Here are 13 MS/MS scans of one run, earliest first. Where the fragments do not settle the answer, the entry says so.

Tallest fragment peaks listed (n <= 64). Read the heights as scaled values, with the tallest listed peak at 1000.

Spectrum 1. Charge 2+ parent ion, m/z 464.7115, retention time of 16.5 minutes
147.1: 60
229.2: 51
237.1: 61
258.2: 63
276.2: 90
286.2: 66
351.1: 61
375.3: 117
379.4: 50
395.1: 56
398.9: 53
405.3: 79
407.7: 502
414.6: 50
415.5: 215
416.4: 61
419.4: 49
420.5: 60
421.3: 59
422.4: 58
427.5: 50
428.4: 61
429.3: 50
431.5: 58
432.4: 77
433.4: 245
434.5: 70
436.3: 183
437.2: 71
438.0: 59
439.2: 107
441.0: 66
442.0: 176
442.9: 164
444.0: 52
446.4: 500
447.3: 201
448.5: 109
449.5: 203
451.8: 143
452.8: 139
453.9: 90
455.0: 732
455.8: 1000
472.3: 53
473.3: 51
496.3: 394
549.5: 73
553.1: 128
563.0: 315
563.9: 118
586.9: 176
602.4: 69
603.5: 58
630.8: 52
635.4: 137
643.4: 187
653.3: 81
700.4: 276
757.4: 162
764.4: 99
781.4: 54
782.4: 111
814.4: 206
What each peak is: 147.1 y1 +K, 276.2 y2 +Q(+0.98), 439.2 y3 +Y, 496.3 y4 +G, 643.4 y5 +F, 700.4 y6 +G, 757.4 y7 +G, 814.4 y8 +G, 407.7 y8²⁺, 436.3 y9²⁺ +G, 229.2 b4, 286.2 b5 +G, 433.4 b6 +F, 653.3 b8 +GY, 782.4 b9 +Q(+0.98), 472.3 b7-H2O, 635.4 b8-H2O, 764.4 b9-H2O, 405.3 a6, 455.8 prec-H2O²⁺, 434.5 b6 13C
Peptide: GGGGGFGYQ(+0.98)K
P(correct): 99%
Not ruled out: nothing close
Backbone bonds with an ion: 9 of 9; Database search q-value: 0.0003; From protein: ATP-dependent RNA helicase DDX18 (DDX18, Q9NVP1); Location: 636-645; Protein's organism: Homo sapiens; Order not shown by the fragments: none

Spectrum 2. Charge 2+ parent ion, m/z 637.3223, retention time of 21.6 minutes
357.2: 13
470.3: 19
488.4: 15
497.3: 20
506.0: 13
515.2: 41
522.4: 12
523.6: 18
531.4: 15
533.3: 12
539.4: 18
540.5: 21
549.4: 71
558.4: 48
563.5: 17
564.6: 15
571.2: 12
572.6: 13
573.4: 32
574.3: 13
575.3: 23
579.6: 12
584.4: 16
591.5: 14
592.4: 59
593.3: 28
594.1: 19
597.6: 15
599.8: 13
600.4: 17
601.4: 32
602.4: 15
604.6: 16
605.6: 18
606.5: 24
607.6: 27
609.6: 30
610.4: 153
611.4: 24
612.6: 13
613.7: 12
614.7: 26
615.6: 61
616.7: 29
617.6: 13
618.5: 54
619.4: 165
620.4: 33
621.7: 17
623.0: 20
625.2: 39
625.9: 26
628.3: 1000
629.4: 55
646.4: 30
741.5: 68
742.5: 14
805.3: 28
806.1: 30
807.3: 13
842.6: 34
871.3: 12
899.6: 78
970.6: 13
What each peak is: 741.5 y6, 842.6 y7 +T, 899.6 y8 +G, 558.4 y10²⁺ +SE, 646.4 b7, 610.4 y5-H2O, 742.5 y6 13C
Peptide: ASSEGTIPQVQ(+0.98)R
P(correct): 90%
Not ruled out: ASSEGTIPQ(+0.98)VQR [5%]
Backbone bonds with an ion: 5 of 11; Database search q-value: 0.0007; From protein: U3 small nucleolar RNA-associated protein 14 homolog A (UTP14A, Q9BVJ6); Location: 478-489; Protein's organism: Homo sapiens; Order not shown by the fragments: A1-S2, S3-E4, P8-R12

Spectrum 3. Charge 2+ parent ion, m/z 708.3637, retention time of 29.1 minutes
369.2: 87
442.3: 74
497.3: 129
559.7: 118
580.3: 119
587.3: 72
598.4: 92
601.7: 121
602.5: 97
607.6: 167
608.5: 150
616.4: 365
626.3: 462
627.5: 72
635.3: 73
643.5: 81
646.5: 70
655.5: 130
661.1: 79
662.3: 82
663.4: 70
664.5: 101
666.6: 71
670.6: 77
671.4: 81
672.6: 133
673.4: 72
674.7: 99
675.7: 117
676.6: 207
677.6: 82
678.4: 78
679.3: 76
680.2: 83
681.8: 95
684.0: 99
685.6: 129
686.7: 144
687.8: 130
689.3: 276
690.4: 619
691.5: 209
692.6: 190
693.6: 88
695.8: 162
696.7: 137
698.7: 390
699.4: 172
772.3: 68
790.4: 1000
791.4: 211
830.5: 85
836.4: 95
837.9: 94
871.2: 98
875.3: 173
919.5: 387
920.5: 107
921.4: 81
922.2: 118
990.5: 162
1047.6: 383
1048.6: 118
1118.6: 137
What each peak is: 580.3 y4, 790.4 y6 +PI, 919.5 y7 +Q(+0.98), 990.5 y8 +A, 1047.6 y9 +G, 1118.6 y10 +A, 616.4 y11²⁺ +L, 369.2 b4, 497.3 b6 +GA, 626.3 b7 +Q(+0.98), 772.3 y6-H2O, 598.4 a7, 699.4 prec-H2O²⁺, 627.5 b7 13C, 791.4 y6 13C, 920.5 y7 13C, 1048.6 y9 13C
Peptide: AILAGAQ(+0.98)PIEEM(+15.99)R
P(correct): 99%
Not ruled out: nothing close
Backbone bonds with an ion: 7 of 12; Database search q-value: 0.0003; From protein: Cytoskeleton-associated protein 2 (CKAP2, Q8WWK9); Location: 487-499; Protein's organism: Homo sapiens; Order not shown by the fragments: A1-I2, P8-I9, E10-R13

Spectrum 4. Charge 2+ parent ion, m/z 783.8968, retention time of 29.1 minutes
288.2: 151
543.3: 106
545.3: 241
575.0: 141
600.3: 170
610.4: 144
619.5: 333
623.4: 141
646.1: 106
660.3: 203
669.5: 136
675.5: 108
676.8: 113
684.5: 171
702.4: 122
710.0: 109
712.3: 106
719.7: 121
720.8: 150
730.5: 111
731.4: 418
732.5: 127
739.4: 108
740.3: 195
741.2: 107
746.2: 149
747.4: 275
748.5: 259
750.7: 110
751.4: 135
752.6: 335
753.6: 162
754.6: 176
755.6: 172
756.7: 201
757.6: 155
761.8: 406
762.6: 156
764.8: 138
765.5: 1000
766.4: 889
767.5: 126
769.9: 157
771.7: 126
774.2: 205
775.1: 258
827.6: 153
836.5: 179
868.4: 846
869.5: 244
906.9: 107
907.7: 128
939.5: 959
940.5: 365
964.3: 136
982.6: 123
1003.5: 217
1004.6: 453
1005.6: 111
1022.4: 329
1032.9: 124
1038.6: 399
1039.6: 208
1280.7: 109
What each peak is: 288.2 y2 +LR, 545.3 y4 +QQ(+0.98), 660.3 y5 +D, 731.4 y6 +A, 868.4 y7 +H, 939.5 y8 +A, 1038.6 y9 +V, 619.5 y11²⁺ +AQ, 836.5 b8, 1022.4 b10 +AD, 1004.6 b10-H2O, 600.3 a6, 610.4 b6-H2O or y11-H2O²⁺, 775.1 prec-H2O²⁺, 732.5 y6 13C, 869.5 y7 13C, 940.5 y8 13C, 1005.6 b10-H2O 13C, 1039.6 y9 13C
Peptide: SLEAQVAHADQQ(+0.98)LR
P(correct): 70%
Not ruled out: SLEAQVAHADQ(+0.98)QLR [30%]
From protein: Nuclear mitotic apparatus protein 1 (NUMA1, Q14980); Location: 1682-1695; Protein's organism: Homo sapiens

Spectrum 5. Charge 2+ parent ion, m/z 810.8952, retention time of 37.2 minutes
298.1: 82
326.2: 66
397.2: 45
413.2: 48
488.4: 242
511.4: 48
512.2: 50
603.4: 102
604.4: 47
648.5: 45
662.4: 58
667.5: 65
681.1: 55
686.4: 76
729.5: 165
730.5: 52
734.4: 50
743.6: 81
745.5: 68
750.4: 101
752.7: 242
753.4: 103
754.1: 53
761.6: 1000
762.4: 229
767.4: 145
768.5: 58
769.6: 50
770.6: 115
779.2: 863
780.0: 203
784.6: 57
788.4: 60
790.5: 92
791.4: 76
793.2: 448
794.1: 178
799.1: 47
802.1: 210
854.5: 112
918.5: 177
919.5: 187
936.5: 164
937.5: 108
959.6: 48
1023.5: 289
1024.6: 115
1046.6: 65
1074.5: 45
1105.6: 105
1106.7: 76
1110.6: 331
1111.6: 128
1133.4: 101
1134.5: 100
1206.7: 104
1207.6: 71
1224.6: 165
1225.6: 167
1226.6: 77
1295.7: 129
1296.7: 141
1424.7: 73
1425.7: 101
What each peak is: 488.4 y4, 603.4 y5 +D, 750.4 y6 +M(+15.99), 936.5 y7 +W, 1023.5 y8 +S, 512.2 y8²⁺, 1110.6 y9 +S, 1224.6 y10 +N, 1295.7 y11 +A, 648.5 y11²⁺, 1424.7 y12 +E, 761.6 y13²⁺ +P, 326.2 b3 +VPE, 397.2 b4 +A, 511.4 b5 +N, 1133.4 b10, 918.5 y7-H2O, 919.5 y7-NH3, 854.5 b8-NH3, 298.1 a3, 802.1 prec-H2O²⁺, 604.4 y5 13C, 937.5 y7 13C, 1024.6 y8 13C, 1111.6 y9 13C
Peptide: VPEANSSWM(+15.99)DTVIR
P(correct): 90%
Not ruled out: nothing close
Backbone bonds with an ion: 10 of 13; Order not shown by the fragments: T11-R14

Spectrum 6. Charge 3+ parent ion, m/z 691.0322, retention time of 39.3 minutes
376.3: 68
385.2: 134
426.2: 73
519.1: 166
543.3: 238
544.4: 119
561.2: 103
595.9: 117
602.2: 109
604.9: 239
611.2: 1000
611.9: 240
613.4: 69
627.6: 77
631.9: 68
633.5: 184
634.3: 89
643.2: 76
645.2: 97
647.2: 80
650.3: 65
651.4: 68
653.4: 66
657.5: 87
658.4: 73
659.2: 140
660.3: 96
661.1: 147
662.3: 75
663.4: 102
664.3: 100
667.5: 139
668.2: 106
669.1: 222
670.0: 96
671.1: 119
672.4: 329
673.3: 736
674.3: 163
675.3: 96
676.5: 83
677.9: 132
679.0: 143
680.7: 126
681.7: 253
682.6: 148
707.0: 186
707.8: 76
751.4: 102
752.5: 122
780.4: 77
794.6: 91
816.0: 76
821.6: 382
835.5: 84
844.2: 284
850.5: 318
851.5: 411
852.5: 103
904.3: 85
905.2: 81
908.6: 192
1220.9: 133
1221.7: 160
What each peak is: 385.2 y3 +PLR, 613.4 y5 +EV, 1220.9 y11, 611.2 y11²⁺, 752.5 b7, 851.5 b8 +V, 426.2 b8²⁺, 561.2 b11²⁺ +PDG, 794.6 b15²⁺, 844.2 b16²⁺ +V, 651.4 y12-H2O²⁺, 663.4 b6-H2O, 653.4 a6, 852.5 b8 13C
Peptide: HDVVQ(+0.98)TAVPDGPLQEVPLR
P(correct): 30%
Not ruled out: HDVVQTAVPDGPLQ(+0.98)EVPLR [25%]; something unlisted [45%]

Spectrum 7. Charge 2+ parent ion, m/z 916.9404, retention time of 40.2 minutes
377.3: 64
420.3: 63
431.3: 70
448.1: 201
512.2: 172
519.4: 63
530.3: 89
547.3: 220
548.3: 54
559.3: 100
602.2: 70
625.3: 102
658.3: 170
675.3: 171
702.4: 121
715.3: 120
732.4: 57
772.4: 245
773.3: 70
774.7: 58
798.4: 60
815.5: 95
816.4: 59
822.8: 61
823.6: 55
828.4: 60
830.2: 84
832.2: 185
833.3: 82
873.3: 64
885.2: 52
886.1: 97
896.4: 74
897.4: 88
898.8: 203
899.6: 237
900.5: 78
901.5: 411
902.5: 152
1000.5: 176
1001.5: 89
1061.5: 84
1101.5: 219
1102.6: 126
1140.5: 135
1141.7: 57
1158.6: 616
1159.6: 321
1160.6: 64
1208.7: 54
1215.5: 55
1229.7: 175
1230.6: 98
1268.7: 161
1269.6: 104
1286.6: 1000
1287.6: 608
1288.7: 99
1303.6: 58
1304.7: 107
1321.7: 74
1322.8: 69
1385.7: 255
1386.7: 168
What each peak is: 512.2 y4, 625.3 y5 +I, 772.4 y6 +F, 901.5 y7 +E, 1000.5 y8 +V, 1101.5 y9 +T, 1158.6 y10 +G, 1229.7 y11 +A, 1286.6 y12 +G, 1385.7 y13 +V, 832.2 y15²⁺ +NY, 448.1 b4, 547.3 b5 +V, 675.3 b7 +GA, 732.4 b8 +G, 1061.5 b11 +TVE, 1208.7 b12 +F, 1321.7 b13 +I, 431.3 b4-NH3, 530.3 b5-NH3, 658.3 b7-NH3, 715.3 b8-NH3, 815.5 b9-H2O, 1303.6 b13-H2O, 1304.7 b13-NH3, 420.3 a4, 519.4 a5, 548.3 b5 13C, 773.3 y6 13C, 902.5 y7 13C, 1001.5 y8 13C, 1102.6 y9 13C, 1159.6 y10 13C, 1230.6 y11 13C, 1287.6 y12 13C, 1322.8 b13 13C, 1386.7 y13 13C
Peptide: AVNYVGAGTVEFIM(+31.99)DSK
P(correct): 85%
Not ruled out: something unlisted [15%]
Backbone bonds with an ion: 11 of 16; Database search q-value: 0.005; From protein: Methylcrotonoyl-CoA carboxylase subunit alpha, mitochondrial (MCCC1, Q96RQ3); Location: 312-328; Protein's organism: Homo sapiens; Order not shown by the fragments: A1-V2, N3-Y4, M14-K17

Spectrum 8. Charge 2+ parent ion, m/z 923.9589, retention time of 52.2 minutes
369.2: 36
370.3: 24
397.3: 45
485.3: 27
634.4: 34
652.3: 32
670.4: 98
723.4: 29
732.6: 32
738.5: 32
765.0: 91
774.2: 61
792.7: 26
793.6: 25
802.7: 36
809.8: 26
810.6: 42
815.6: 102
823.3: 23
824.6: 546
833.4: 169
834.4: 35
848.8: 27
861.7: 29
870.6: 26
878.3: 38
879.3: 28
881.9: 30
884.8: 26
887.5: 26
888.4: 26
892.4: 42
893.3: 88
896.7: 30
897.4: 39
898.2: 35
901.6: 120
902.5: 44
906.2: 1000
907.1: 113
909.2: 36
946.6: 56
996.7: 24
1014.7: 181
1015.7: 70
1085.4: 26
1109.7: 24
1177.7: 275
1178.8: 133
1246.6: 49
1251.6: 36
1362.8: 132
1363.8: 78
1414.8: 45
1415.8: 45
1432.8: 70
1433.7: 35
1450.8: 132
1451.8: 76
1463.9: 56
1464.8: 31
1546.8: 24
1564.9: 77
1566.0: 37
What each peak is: 485.3 y4, 670.4 y6 +GQ, 833.4 y7 +Y, 946.6 y8 +L, 1109.7 y9 +Y, 1450.8 y12 +PED, 397.3 b4, 738.5 b7 +PED, 901.6 b8 +Y, 1014.7 b9 +L, 1177.7 b10 +Y, 1362.8 b12 +GQ, 1463.9 b13 +T, 1564.9 b14 +T, 652.3 y6-H2O, 1432.8 y12-H2O, 996.7 b9-H2O, 834.4 y7 13C, 902.5 b8 13C, 1015.7 b9 13C, 1178.8 b10 13C, 1363.8 b12 13C, 1451.8 y12 13C, 1464.8 b13 13C, 1566.0 b14 13C
Peptide: LLGLPEDYLYGQTTTY
P(correct): 99%
Not ruled out: nothing close
Backbone bonds with an ion: 8 of 15; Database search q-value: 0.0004; From protein: DNA topoisomerase 2-alpha (TOP2A, P11388); Location: 677-692; Protein's organism: Homo sapiens; Order not shown by the fragments: L1-L4, P5-D7, G11-Q12, T15-Y16

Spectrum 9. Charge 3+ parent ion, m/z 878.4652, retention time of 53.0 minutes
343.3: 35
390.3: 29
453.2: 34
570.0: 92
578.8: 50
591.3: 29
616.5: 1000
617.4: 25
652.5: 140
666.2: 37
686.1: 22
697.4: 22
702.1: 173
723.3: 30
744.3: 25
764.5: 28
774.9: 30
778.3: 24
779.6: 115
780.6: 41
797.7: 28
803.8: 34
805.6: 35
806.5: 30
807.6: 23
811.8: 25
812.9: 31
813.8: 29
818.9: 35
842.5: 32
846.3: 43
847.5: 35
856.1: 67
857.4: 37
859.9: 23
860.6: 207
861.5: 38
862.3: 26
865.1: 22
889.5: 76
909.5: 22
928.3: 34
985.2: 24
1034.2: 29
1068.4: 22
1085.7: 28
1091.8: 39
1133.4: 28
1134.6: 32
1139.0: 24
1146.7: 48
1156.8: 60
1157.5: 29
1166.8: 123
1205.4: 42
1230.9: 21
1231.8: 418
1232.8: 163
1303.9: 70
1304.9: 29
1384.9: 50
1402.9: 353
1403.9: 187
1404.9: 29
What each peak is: 343.3 y3 +PAR, 779.6 y7, 1134.6 y10 +PEE, 1231.8 y11 +P, 666.2 y12²⁺ +V, 1085.7 b11, 1156.8 b12 +A, 1303.9 b13 +F, 652.5 b13²⁺, 1402.9 b14 +V, 702.1 b14²⁺, 928.3 b18²⁺, 1166.8 y22-H2O²⁺, 570.0 b12-H2O²⁺, 1384.9 b14-H2O, 616.5 y11²⁺ or a7, 780.6 y7 13C, 1232.8 y11 13C, 1304.9 b13 13C, 1403.9 b14 13C
Peptide: LVAGSTDQLLSAFVPPEEPPLQ(+0.98)PAR
P(correct): 80%
Not ruled out: something unlisted [20%]

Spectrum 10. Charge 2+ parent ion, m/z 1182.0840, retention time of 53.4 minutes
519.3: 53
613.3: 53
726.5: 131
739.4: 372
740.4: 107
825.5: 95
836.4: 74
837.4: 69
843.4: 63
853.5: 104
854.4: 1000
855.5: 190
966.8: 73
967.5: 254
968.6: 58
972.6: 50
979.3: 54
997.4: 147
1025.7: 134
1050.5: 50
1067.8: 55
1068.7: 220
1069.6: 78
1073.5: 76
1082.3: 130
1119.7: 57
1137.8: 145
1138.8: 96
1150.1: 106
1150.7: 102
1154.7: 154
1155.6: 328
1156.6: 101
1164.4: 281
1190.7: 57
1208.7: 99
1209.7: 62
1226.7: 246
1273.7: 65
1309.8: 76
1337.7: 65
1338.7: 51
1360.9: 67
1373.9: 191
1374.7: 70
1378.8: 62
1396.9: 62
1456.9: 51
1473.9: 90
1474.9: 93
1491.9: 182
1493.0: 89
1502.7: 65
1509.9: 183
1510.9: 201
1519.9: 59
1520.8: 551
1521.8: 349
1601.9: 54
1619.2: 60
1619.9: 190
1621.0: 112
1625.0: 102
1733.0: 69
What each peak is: 519.3 y5, 739.4 y7 +GY, 854.4 y8 +N(+0.98), 967.5 y9 +I, 1068.7 y10 +T, 1155.6 y11 +S, 1226.7 y12 +A, 1373.9 y13 +M(+15.99), 1520.8 y14 +F, 1619.9 y15 +V, 1733.0 y16 +L, 997.4 y18²⁺ +PY, 1025.7 y19²⁺ +G, 1082.3 y20²⁺ +L, 1137.8 b10, 1396.9 b13 +AST, 1509.9 b14 +I, 1625.0 b15 +N(+0.98), 836.4 y8-H2O, 1050.5 y10-H2O, 1502.7 y14-H2O, 1601.9 y15-H2O, 613.3 b6-H2O, 726.5 b7-H2O, 825.5 b8-H2O, 972.6 b9-H2O, 1119.7 b10-H2O, 1190.7 b11-H2O, 1378.8 b13-H2O, 1491.9 b14-H2O, 1208.7 b11 or y12-H2O, 740.4 y7 13C, 855.5 y8 13C, 968.6 y9 13C, 1069.6 y10 13C, 1156.6 y11 13C, 1374.7 y13 13C, 1493.0 b14-H2O 13C, 1510.9 b14 13C, 1521.8 y14 13C, 1621.0 y15 13C
Peptide: SLLGPYLVFM(+15.99)ASTIN(+0.98)GYEGTGR
P(correct): 98%
Not ruled out: nothing close
Backbone bonds with an ion: 14 of 21; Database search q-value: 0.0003; From protein: RNA cytidine acetyltransferase (NAT10, Q9H0A0); Location: 400-421; Protein's organism: Homo sapiens; Order not shown by the fragments: S1-L2, P5-Y6, G16-Y17, E18-R22

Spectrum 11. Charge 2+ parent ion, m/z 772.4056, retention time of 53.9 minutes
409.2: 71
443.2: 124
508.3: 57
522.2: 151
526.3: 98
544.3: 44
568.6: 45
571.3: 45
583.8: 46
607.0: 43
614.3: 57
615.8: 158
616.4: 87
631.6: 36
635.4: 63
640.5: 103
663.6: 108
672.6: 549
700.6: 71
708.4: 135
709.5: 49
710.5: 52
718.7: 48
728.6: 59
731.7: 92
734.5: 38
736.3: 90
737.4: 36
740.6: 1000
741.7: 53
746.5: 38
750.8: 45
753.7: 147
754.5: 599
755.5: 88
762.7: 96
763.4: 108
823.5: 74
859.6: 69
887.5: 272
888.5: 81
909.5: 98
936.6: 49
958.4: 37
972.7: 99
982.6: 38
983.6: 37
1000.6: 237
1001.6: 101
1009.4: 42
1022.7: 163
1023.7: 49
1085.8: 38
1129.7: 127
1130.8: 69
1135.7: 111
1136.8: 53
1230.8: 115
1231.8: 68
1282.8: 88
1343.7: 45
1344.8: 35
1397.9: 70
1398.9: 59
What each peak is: 409.2 y3 +M(+15.99)DK, 522.2 y4 +L, 635.4 y5 +I, 887.5 y7 +DH, 1000.6 y8 +I, 1129.7 y9 +Q(+0.98), 1230.8 y10 +T, 672.6 y11²⁺ +L, 544.3 b5, 909.5 b8 +IDH, 1022.7 b9 +I, 1135.7 b10 +L, 1282.8 b11 +M(+15.99), 1397.9 b12 +D, 982.6 y8-H2O, 663.6 y11-H2O²⁺, 526.3 b5-H2O, 640.5 b6-NH3, 754.5 b7-H2O, 763.4 prec-H2O²⁺, 755.5 b7-H2O 13C, 888.5 y7 13C, 1001.6 y8 13C, 1023.7 b9 13C, 1130.8 y9 13C, 1136.8 b10 13C, 1231.8 y10 13C, 1398.9 b12 13C
Peptide: SILTQ(+0.98)IDHILM(+15.99)DK
P(correct): 99%
Not ruled out: nothing close
Backbone bonds with an ion: 10 of 12; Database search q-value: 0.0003; From protein: Protein AATF (AATF, Q9NY61); Location: 391-403; Protein's organism: Homo sapiens; Order not shown by the fragments: S1-I2, D7-H8

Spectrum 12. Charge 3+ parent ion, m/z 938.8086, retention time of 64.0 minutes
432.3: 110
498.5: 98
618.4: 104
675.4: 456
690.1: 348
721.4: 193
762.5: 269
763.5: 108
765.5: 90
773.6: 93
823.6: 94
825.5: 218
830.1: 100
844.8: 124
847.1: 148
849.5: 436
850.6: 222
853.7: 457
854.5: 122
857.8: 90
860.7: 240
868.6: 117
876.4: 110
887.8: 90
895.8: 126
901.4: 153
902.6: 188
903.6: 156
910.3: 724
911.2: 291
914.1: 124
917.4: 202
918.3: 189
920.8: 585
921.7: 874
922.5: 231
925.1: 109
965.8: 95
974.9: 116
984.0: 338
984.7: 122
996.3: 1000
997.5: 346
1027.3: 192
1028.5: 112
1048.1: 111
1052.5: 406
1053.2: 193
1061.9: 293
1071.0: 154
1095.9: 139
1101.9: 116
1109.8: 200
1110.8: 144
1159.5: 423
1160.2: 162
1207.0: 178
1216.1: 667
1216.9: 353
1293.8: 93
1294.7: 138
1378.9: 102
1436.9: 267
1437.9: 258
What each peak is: 432.3 y4, 618.4 y6 +AD, 675.4 y7 +G, 762.5 y8 +S, 849.5 y9 +S, 1378.9 y13, 690.1 y13²⁺, 853.7 y16²⁺ +PTQ(+0.98), 1052.5 y19²⁺ +IFH, 1101.9 y20²⁺ +V, 1159.5 y21²⁺ +D, 1216.1 y22²⁺ +L, 1293.8 y24²⁺ +GV, 498.5 b5, 825.5 b8 +DVI, 1109.8 b10 +FH, 1436.9 b13 +PTQ(+0.98), 860.7 b15²⁺ +PW, 910.3 b16²⁺ +V, 984.0 b17²⁺ +F, 1027.3 b18²⁺ +S, 1071.0 b19²⁺ +S, 763.5 y8 13C, 850.6 y9 13C, 1110.8 b10 13C, 1437.9 b13 13C
Peptide: DLGVLDVIFHPTQ(+0.98)PWVFSSGADGTVR
P(correct): 95%
Not ruled out: nothing close
Backbone bonds with an ion: 15 of 25; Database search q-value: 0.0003; From protein: Ribosome biogenesis protein BOP1 (BOP1, Q14137); Location: 718-743; Protein's organism: Homo sapiens; Order not shown by the fragments: D1-L2, G3-V4, F9-H10, P11-Q13, P14-W15, A21-D22, G23-R26

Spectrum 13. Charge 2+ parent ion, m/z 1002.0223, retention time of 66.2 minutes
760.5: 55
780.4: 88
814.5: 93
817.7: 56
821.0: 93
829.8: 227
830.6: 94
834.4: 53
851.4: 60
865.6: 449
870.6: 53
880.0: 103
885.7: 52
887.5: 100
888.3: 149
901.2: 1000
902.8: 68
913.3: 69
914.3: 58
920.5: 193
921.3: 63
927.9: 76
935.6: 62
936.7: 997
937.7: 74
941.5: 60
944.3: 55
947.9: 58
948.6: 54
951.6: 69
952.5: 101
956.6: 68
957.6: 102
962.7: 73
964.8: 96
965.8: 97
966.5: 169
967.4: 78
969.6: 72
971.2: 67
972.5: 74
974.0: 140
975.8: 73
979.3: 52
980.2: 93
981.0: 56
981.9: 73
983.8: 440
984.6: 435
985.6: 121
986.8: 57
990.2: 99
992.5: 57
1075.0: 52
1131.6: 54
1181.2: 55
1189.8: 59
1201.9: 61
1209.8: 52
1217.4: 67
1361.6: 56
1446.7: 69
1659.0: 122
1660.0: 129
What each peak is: 887.5 b9, 1131.6 b11 +DE, 1446.7 b14 +SLD, 1659.0 b16 +LV, 1660.0 b16 13C
Peptide: AQLLGEGFADESLDLVAAAL
P(correct): 60%
Not ruled out: something unlisted [40%]

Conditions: Organism(s): Homo sapiens. Sample conditions: strain: HEK293T; material: cells; treatment: bait: MALAT1-targeting guide RNA; method: CARPID proximity labelling, LC-MS/MS. Proteins were subjected to digestion with trypsin. Fragment tolerance: 0.5 m/z.